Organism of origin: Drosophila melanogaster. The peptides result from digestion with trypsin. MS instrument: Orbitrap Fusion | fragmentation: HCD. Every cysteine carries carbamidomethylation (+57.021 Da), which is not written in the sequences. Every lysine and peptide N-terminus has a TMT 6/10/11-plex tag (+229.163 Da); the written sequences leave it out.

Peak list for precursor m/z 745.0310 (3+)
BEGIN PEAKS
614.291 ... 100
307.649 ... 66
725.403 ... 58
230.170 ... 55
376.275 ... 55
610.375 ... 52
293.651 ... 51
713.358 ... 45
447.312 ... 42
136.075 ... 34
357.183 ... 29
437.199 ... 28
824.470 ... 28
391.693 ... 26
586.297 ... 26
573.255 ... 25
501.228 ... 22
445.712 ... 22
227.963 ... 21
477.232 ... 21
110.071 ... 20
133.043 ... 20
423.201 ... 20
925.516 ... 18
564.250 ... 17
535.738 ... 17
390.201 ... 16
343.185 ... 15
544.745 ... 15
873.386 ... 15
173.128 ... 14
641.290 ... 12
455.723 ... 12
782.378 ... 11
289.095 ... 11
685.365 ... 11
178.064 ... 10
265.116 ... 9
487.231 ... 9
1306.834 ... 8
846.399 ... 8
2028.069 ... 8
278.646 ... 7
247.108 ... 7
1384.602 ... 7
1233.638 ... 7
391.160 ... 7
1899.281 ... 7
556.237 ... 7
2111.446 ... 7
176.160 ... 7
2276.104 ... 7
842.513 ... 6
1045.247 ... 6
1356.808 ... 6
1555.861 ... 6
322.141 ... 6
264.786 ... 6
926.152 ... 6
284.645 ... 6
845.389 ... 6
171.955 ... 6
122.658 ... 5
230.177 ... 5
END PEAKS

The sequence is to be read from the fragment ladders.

The precursor ion at m/z 745.0310 carries charge 3+, so its neutral mass is 2232.071 Da.

y ladder as read from the C-terminus, with water plus a proton (19.018) as the base:
y1 376.275: +357.257 = K(+229.16)
y2 447.312: +71.037 = A
y3 610.375: +163.063 = Y
y4 725.403: +115.028 = D
y5 824.470: +99.067 = V
y6 925.516: +101.046 = T
Spacing between the final y ion and MH+: 1307.56 = an unread stretch

Here is the b series, read from the N-terminus and starting from a proton (1.007):
b1 390.201: +389.194 = C(+57.02) with the terminal +229.16
b2 477.232: +87.031 = S
b3 614.291: +137.059 = H
b4 713.358: +99.067 = V
b5 873.386: +160.028 = C(+57.02)

The complement of y 925.516 lies 435.18 from b 873.386: an unread stretch

Reading, N- to C-terminus: CSHVC[435.18]TVDYAK (unresolved stretches are given as masses).

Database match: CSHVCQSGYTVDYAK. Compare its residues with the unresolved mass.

QSGY accounts for the 435.18 gap (calc. 435.175).
The whole peptide comes to 2232.071 Da, against 2232.071 measured.

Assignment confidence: 0.99
Annotation: {"614.29": "b3", "307.65": "b3²⁺", "725.40": "y4", "230.17": "cleaved tag", "376.28": "y1", "610.38": "y3", "713.36": "b4", "447.31": "y2", "136.08": "imm(Y)", "357.18": "b4²⁺", "437.20": "b5²⁺", "824.47": "y5", "586.30": "a3", "573.26": "b8²⁺", "501.23": "b6²⁺", "477.23": "b2", "110.07": "imm(H)", "133.04": "imm(C(cam))", "925.52": "y6", "564.25": "b8-H2O²⁺", "535.74": "b7-H2O²⁺", "390.20": "b1", "544.75": "b7²⁺", "873.39": "b5", "289.10": "int(CQ)", "685.37": "a4", "265.12": "int(YT)", "247.11": "int(YT-H2O)", "322.14": "int(GYT)", "845.39": "a5"}